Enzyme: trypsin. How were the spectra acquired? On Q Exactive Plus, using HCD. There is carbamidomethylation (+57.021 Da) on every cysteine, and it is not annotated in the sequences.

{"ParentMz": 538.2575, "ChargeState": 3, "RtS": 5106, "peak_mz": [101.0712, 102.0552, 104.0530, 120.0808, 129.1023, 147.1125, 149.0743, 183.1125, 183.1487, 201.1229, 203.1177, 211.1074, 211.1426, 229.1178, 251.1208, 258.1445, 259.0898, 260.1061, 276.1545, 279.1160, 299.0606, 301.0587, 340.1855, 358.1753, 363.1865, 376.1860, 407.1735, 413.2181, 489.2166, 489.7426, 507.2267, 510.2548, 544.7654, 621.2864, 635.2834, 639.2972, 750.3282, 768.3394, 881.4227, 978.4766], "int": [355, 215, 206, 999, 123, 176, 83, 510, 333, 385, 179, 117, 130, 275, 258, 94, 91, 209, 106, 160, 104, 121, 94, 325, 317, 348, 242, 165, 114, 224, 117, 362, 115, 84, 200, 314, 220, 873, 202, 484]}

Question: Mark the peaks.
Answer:
immonium F 120.08
y6 768.34
y8 978.48
a2 201.12
y4 510.25
immonium Q 101.07
b3 376.19
int. PL-CO 183.15
b3-H2O 358.18
y3 363.19
y5 639.30
b2 229.12
int. FM-CO 251.12
int. FMQ 407.17
y8++ 489.74
y6-H2O 750.33
a1 102.06
int. MQ 260.11
immonium M 104.05
y7 881.42
b5 635.28
y1 147.11
int. FM 279.12
int. PL 211.14
y1-H2O 129.10
b2-H2O 211.11
b4 507.23
y9-H2O++ 544.77
b4-H2O 489.22
y2 276.15
int. PLE 340.19
y2-H2O 258.14
int. EE 259.09
y5-H2O 621.29

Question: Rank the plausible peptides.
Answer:
1. EVFMQPLEEFSEK, probability 99%

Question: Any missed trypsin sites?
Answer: It has none.

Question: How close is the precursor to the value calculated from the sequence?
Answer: Against the calculated m/z of 538.2570, the error is +1.0 ppm.

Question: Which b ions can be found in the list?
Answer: b2, b3, b4 and b5.

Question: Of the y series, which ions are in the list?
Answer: y1, y2, y3, y4, y5, y6, y7 and y8.